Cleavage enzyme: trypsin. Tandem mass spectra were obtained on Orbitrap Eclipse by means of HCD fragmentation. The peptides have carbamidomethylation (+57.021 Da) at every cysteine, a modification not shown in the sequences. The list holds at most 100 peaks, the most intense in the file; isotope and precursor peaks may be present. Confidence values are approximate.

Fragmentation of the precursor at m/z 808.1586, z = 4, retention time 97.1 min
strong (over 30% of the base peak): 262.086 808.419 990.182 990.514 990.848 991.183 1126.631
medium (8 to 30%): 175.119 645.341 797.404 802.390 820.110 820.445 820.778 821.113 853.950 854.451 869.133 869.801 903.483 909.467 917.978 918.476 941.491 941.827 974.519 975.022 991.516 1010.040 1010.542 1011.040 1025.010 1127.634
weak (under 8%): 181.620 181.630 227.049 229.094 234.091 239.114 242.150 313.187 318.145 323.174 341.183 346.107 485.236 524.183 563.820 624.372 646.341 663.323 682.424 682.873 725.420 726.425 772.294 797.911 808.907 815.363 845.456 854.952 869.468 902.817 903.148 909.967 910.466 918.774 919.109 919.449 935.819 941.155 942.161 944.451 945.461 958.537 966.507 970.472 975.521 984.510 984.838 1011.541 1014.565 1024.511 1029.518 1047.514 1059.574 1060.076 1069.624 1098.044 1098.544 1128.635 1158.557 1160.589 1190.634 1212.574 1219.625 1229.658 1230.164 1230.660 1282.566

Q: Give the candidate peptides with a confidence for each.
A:
- TCFDTFPDKVAIQLNDTHPALSIPELMR (confident)

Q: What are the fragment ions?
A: 175.119 y1+, 645.341 y5+, 323.174 y5++, 845.456 y7+, 958.537 y8+, 1126.631 y10+, 563.820 y10++, 682.873 y12++, 797.404 y14++, 853.950 y15++, 917.978 y16++, 974.519 y17++, 1010.040 y18++, 1059.574 y19++, 1229.658 y22++, 820.110 y22+++, 869.133 y23+++, 902.817 y24+++, 941.155 y25+++, 990.182 y26+++, 262.086 b2+, 524.183 b4+, 772.294 b6+, 909.467 y16-NH3++, 234.091 a2+, 239.114 internal TH, 242.150 internal IQ, 313.187 internal AIQ, 341.183 internal PDK, 624.372 internal PDKVAI, 646.341 y5+ 13C, 797.911 y14++ 13C, 820.445 y22+++ 13C, 820.778 y22+++ 13C2, 821.113 y22+++ 13C3, 854.451 y15++ 13C, 854.952 y15++ 13C2, 869.468 y23+++ 13C, 869.801 y23+++ 13C2, 903.148 y24+++ 13C, 903.483 y24+++ 13C2, 909.967 y16-NH3++ 13C, 910.466 y16-NH3++ 13C2, 918.476 y16++ 13C, 941.491 y25+++ 13C, 941.827 y25+++ 13C2, 942.161 y25+++ 13C3, 975.022 y17++ 13C, 975.521 y17++ 13C2, 990.514 y26+++ 13C, 990.848 y26+++ 13C2, 991.183 y26+++ 13C3, 1010.542 y18++ 13C, 1011.040 y18++ 13C2, 1011.541 y18++ 13C3, 1060.076 y19++ 13C, 1127.634 y10+ 13C, 1128.635 y10+ 13C2, 1230.164 y22++ 13C, 1230.660 y22++ 13C2

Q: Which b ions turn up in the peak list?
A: b2, b4 and b6.

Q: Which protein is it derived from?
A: Alpha-1,4 glucan phosphorylase (Pygb, A0A3L7HE11), residues 325 to 352 (shared; other genes: 1).

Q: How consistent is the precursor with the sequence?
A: The error is +3.3 ppm relative to the theoretical m/z of 808.1560.